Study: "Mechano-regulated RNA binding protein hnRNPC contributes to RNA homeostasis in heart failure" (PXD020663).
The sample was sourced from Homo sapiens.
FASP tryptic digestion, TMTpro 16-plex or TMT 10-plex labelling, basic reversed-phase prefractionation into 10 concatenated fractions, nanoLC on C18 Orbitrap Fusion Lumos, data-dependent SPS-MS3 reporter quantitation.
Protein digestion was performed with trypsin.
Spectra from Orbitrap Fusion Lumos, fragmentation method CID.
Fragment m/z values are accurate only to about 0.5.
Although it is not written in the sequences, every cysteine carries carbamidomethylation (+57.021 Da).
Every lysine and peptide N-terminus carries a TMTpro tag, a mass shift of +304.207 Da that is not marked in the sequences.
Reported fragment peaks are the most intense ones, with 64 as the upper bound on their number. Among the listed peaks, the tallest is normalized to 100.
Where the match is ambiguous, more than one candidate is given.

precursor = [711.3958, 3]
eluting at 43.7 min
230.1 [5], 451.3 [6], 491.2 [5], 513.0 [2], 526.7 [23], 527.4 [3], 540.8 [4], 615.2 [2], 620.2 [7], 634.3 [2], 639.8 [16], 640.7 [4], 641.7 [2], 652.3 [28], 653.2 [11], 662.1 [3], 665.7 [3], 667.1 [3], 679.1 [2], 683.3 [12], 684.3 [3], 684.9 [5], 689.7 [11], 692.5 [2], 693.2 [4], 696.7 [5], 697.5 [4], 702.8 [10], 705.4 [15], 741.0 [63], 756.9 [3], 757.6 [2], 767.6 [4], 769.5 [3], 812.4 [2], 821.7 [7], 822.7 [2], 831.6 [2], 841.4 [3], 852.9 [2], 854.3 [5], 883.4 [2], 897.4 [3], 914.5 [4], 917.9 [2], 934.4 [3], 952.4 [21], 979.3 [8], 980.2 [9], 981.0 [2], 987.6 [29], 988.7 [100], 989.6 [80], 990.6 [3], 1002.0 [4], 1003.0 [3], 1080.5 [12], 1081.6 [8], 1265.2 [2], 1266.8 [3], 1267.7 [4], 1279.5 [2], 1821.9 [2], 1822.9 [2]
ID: WEKPESDGGSK (confidence 0.99)
Calculated monoisotopic mass: 2131.1731 Da
Mass error: -3.5 ppm
Share of listed intensity explained: 37%
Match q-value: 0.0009
From protein: Titin (TTN, Q8WZ42)
Organism: Homo sapiens
Measured neutral mass: 2131.166 Da
Annotation:
ion	m/z
y(1) +K	451.3
y(4) +GGS	652.3
y(6) +SD	854.3
y(8) +PE	1080.5
y(8)++	540.8
y(9)++ +K	756.9
b(1) +W	491.2
b(2) +E	620.2
b(3)++ +K	526.7
b(5)++ +PE	639.8
b(6)++ +S	683.3
b(7)++ +D	741.0
b(8)++ +G	769.5
b(10)++ +GS	841.4
y(4)-H2O	634.3
y(10)-H2O++	812.4
parent-H2O+++	705.4
y(4) isotope	653.2
y(8) isotope	1081.6